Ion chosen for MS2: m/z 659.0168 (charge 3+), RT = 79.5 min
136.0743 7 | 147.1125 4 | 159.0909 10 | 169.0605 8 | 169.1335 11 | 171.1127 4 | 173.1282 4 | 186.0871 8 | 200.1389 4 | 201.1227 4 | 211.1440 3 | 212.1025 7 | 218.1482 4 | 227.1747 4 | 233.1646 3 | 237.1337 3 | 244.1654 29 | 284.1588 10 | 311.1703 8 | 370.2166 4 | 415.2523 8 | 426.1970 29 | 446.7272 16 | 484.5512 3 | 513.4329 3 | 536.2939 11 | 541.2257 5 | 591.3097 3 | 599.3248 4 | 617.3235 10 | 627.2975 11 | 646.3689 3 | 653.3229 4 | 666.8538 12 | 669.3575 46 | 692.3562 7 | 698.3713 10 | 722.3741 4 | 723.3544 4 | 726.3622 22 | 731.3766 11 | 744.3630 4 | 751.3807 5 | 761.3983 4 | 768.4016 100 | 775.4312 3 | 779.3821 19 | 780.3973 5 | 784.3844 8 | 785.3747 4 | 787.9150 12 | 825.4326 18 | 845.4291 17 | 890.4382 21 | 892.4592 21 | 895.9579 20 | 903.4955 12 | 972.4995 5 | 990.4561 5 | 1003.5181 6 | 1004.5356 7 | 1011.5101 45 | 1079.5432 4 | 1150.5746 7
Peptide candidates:
1. RAAAPC[Carbamidomethyl]VVFLDELDSIAK (0.98)
Modifications: carbamidomethylation on C6
Formula: C87H143N23O27S
Theoretical neutral mass: 1974.0244 Da
Share of listed intensity explained: 19%
Backbone bonds with an ion: 10 of 17
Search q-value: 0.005
Protein match: CDC48 protein (SMACR_00109, A0A8S8ZNS3)
Organism: Sordaria macrospora
Neutral mass: 1974.029 Da
Termini: one end was not made by the enzyme
Residues the ladder does not order: R1-A4, P5-C6, D11-E12, L13-D14, S15-I16
Fragment annotation: 147.1125 = y1, 218.1482 = y2, 646.3689 = y6, 890.4382 = y8, 1003.5181 = y9, 370.2166 = b4, 627.2975 = b6, 726.3622 = b7, 825.4326 = b8, 972.4995 = b9, 779.3821 = b14++, 200.1389 = y2-H2O, 201.1227 = y2-NH3, 698.3713 = a7

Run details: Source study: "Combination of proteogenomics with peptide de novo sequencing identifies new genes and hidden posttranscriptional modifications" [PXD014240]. Sample from Sordaria macrospora. Protease for the digest: trypsin.